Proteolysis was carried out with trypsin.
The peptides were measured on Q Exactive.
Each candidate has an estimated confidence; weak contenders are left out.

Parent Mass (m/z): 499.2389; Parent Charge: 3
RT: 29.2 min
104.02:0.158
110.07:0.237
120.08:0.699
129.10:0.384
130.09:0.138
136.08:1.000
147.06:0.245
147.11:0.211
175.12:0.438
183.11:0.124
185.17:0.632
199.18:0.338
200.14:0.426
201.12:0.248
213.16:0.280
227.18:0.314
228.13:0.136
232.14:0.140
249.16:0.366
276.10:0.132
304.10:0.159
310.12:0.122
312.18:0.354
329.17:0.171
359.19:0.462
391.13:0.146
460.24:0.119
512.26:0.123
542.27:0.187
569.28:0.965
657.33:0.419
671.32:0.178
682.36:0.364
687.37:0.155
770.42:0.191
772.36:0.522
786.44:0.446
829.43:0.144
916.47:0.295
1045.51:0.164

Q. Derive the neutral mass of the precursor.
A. 1494.695 Da. Working: subtract the proton mass 1.00728 from the m/z, then multiply by 3.

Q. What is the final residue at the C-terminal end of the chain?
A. The residue is arginine (R).

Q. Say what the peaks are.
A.
ion	m/z
y1	175.12
y2	312.18
y4	512.26
y5	569.28
y6	682.36
y7	829.43
y8	916.47
y9	1045.51
a2	249.16
internal C(pam)E-CO	276.10
internal C(pam)E	304.10
internal C(pam)ES	391.13
Imm-H	110.07
Imm-F	120.08
Imm-Y	136.08

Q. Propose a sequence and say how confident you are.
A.
  IYC(pam)ESFLGAEHR | 99%

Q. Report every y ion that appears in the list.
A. y1, y2, y4, y5, y6, y7, y8 and y9.